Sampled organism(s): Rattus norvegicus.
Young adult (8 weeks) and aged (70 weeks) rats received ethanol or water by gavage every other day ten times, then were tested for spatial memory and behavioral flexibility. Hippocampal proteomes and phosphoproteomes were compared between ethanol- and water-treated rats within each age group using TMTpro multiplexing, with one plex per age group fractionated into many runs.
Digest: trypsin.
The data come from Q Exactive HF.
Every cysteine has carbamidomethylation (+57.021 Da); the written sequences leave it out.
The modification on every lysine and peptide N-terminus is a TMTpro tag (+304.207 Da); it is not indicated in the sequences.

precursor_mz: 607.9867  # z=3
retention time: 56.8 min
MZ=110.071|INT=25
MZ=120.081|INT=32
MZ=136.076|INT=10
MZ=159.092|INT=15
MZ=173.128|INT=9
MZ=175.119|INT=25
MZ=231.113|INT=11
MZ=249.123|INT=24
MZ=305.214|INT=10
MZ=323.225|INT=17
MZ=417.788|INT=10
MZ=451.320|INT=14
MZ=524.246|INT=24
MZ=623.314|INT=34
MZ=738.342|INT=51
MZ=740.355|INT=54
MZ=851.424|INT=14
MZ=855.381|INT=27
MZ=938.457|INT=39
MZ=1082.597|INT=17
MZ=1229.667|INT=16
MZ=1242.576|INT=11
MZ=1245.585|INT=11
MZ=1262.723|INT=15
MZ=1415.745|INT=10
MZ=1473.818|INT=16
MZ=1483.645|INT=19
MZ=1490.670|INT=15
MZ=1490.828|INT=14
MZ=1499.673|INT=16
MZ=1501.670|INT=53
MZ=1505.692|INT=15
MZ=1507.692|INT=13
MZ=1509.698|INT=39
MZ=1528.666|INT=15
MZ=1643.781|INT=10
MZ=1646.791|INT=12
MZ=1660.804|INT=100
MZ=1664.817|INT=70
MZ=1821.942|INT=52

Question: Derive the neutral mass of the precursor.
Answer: From (m/z − 1.00728) × 3 we get 1820.938 Da.

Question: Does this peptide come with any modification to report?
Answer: Yes, record deamidation on N4.

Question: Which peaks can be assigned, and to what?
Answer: 120.08 immonium F, 159.09 immonium W, 175.12 y1, 305.21 tag ion, 740.36 y5, 855.38 y6, 1082.60 b4, 1229.67 b5, 1415.75 b6, 1821.94 prec

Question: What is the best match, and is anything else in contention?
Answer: DKDN[+0.9840]FWMTR 99%

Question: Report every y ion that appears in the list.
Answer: y1, y5 and y6.